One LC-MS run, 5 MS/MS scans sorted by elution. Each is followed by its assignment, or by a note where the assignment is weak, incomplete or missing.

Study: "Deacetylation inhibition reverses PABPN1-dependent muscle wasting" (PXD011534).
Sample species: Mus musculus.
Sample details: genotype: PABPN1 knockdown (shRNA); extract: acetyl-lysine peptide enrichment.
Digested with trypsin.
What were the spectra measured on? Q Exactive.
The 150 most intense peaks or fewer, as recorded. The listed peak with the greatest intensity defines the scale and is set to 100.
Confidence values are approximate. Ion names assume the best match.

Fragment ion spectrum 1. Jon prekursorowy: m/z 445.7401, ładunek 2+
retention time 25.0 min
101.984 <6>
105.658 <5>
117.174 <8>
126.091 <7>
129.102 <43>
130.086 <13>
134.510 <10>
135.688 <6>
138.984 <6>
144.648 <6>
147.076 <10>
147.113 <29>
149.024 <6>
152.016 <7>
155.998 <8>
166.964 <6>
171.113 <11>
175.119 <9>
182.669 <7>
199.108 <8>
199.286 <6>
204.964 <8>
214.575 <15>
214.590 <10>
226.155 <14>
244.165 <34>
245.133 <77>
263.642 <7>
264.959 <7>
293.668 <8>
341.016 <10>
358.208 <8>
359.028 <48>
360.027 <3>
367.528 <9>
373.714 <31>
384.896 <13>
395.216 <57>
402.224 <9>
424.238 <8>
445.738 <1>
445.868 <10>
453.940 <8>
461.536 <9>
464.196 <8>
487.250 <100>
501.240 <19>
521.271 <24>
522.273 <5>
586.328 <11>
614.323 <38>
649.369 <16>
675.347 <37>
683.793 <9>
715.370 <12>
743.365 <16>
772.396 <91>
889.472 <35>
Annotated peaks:
- 147.113: y1+
- 244.165: y2+
- 358.208: y3+
- 521.271: y4+
- 199.108: b2+
- 743.365: b6+
- 129.102: y1-H2O+
- 130.086: y1-NH3+
- 226.155: y2-H2O+
- 171.113: a2+
- 889.472: p+
- 126.091: imm. K(ac)-NH3
- 522.273: y4+ isotope
Interpretation: TPK[Acetyl]YNPK via the M+1 peak - 0.85
Bonds covered: 5 of 6 | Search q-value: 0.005 | Observed mass: 889.466 Da (M+1 peak)

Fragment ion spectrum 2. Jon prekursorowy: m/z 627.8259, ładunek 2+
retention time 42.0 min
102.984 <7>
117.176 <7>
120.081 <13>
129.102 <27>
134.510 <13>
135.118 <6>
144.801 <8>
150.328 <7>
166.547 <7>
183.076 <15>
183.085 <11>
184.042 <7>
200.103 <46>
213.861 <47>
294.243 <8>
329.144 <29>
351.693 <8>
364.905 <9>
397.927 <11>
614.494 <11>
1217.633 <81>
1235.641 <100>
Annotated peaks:
- 200.103: b2+
- 329.144: b3+
- 129.102: y1-H2O+
- 183.076: b2-NH3+
- 120.081: imm. F
Interpretation: AQEIFAK[Acetyl]YNK via the M+1 peak - 0.35
Observed mass: 1253.637 Da (M+1 peak)

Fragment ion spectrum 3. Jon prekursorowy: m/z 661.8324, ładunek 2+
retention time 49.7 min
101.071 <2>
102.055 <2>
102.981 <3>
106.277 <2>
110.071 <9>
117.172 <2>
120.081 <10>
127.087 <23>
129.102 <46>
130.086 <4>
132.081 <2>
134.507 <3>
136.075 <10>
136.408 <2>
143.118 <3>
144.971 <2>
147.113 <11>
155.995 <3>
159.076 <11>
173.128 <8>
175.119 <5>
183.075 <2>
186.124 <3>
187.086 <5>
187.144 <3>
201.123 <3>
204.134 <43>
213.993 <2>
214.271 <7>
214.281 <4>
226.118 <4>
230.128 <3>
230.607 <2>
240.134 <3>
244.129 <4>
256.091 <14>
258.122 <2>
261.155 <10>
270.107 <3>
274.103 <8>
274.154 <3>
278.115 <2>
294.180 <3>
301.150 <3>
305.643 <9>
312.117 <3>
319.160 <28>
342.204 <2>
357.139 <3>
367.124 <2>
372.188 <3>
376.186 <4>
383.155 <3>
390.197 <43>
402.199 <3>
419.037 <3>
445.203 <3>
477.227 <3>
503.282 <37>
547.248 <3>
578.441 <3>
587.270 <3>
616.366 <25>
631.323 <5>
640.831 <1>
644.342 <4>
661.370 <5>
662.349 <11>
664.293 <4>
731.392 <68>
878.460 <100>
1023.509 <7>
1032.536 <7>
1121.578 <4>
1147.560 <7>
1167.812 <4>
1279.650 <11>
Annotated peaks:
- 147.113: y1+
- 204.134: y2+
- 319.160: y3+
- 390.197: y4+
- 503.282: y5+
- 616.366: y6+
- 731.392: y7+
- 878.460: y8+
- 159.076: b2+
- 274.103: b3+
- 129.102: y1-H2O+
- 130.086: y1-NH3+
- 186.124: y2-H2O+
- 301.150: y3-H2O+
- 372.188: y4-H2O+
- 256.091: b3-H2O+
- 342.204: internal DII
- 376.186: internal FDI
- 120.081: imm. F
- 143.118: imm. K(ac)
Interpretation: ASDK[Acetyl]FDIIADGK via the M+1 peak - 0.99
Bonds covered: 10 of 11 | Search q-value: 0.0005 | Observed mass: 1321.650 Da (M+1 peak)

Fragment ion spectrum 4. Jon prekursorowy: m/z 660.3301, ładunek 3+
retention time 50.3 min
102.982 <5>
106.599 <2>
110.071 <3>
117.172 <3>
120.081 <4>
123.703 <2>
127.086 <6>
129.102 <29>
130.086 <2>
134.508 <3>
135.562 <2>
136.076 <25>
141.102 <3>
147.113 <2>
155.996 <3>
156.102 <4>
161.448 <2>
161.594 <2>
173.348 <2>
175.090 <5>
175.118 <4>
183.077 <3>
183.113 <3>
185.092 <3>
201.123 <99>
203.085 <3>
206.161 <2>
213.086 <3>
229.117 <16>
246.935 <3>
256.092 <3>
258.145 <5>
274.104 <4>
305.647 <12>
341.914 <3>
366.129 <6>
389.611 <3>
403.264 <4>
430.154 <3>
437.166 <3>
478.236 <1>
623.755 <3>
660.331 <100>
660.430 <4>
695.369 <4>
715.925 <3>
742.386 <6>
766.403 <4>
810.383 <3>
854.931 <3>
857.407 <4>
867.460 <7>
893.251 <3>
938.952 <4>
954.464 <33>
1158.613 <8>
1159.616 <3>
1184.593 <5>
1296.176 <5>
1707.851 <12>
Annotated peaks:
- 147.113: y1+
- 403.264: y3+
- 695.369: y5+
- 766.403: y6+
- 867.460: y7+
- 229.117: b2+
- 129.102: y1-H2O+
- 130.086: y1-NH3+
- 258.145: y2-NH3+
- 201.123: a2+
- 256.092: internal ASD-H2O
- 274.104: internal ASD
- 366.129: internal SDY
- 437.166: internal ASDY
- 136.076: imm. Y
Interpretation: DIASDYLYK[Acetyl]TAYEKQK via the M+1 peak - 0.90
Bonds covered: 6 of 15 | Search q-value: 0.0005 | Observed mass: 1977.968 Da (M+1 peak)

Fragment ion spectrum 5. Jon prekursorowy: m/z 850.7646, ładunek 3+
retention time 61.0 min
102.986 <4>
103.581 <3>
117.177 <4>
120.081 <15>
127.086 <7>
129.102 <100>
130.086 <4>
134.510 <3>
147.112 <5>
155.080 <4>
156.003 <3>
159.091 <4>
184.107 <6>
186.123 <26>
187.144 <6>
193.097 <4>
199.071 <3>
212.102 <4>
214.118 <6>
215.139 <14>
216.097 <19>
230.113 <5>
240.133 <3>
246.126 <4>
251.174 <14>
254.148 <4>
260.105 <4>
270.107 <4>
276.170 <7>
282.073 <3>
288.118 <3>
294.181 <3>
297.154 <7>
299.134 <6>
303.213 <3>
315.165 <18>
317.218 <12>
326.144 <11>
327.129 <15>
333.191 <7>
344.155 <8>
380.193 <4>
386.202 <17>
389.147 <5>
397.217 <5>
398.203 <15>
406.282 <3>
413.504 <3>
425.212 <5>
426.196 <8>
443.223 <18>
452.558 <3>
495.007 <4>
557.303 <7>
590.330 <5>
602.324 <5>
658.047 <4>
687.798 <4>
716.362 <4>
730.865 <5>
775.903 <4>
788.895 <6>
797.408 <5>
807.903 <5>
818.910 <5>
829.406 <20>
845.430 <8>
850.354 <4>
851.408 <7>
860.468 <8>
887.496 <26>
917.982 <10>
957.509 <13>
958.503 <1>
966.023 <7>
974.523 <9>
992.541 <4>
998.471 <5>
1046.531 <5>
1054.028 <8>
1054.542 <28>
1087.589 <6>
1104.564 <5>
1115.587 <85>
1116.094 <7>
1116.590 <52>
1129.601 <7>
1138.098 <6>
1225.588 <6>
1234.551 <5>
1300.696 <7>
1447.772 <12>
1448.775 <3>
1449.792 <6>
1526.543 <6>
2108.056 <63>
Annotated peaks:
- 147.112: y1+
- 317.218: y2+
- 590.330: y4+
- 887.496: y7+
- 1115.587: y9+
- 1300.696: y11+
- 1447.772: y12+
- 1054.028: y18++
- 230.113: b3+
- 344.155: b4+
- 443.223: b5+
- 129.102: y1-H2O+
- 130.086: y1-NH3+
- 212.102: b3-H2O+
- 326.144: b4-H2O+
- 327.129: b4-NH3+
- 425.212: b5-H2O+
- 426.196: b5-NH3+
- 270.107: internal DAT-H2O
- 288.118: internal DAT
- 297.154: internal TNV-H2O
- 315.165: internal TNV
- 333.191: internal FGK
- 389.147: internal C[Carbamidomethyl]LD
- 120.081: imm. F
- 159.091: imm. W
- 1116.590: y9+ isotope
- 1448.775: y12+ isotope
Interpretation: AGTNVC[Carbamidomethyl]LDATVFGKPMPTVSWK[Acetyl]K via the M+1 peak - 0.90
Bonds covered: 10 of 22 | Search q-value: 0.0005 | Observed mass: 2549.272 Da (M+1 peak)